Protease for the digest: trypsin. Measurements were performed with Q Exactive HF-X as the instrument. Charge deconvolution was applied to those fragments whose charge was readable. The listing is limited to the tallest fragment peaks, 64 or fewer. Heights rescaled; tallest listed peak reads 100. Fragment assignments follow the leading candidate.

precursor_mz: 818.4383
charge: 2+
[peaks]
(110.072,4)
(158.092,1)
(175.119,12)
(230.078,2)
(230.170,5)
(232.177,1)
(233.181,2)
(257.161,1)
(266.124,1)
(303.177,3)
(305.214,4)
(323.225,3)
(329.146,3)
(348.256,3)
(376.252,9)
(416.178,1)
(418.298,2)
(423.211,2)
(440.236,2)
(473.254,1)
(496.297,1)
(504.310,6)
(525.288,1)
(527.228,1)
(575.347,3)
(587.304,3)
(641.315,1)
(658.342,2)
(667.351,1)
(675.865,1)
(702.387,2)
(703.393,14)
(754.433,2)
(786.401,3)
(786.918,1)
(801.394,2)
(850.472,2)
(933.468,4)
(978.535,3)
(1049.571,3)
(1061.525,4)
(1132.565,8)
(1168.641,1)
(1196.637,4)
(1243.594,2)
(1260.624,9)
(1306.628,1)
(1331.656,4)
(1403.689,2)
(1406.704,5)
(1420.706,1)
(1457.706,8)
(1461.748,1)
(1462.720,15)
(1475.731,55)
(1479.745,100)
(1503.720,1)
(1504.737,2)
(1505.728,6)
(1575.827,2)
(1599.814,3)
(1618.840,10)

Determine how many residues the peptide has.
The peptide is 11 residues long.

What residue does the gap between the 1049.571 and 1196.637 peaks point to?
gap=147.066; residue=phenylalanine (F); residue mass=147.068

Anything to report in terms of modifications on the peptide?
Yes. Reportable: a TMTpro tag on the N-terminus.

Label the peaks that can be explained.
{"immonium H": 110.072, "y(1)-NH3": 158.092, "y(1)": 175.119, "y(2)": 303.177, "tag ion": 305.214, "a(1)": 348.256, "b(1)": 376.252, "y(3)-NH3": 423.211, "y(3)": 440.236, "b(2)": 504.310, "b(3)": 575.347, "y(4)": 587.304, "y(5)-NH3": 641.315, "y(5)": 658.342, "b(9)(2+)": 667.351, "y(6)": 786.401, "b(5)": 850.472, "y(7)": 933.468, "b(6)": 978.535, "b(7)": 1049.571, "y(8)": 1061.525, "y(9)": 1132.565, "a(8)": 1168.641, "b(8)": 1196.637, "y(10)-NH3": 1243.594, "y(10)": 1260.624, "b(10)": 1461.748}

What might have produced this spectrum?
(tmtpro)-AQAQFQAFHQR
Conf.: 99%

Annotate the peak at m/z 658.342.
The identity of the m/z 658.342 peak is y(5): the last 5 residues (AFHQR), charge 1+.

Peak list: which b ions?
b1, b2, b3, b5, b6, b7, b8, b9 and b10.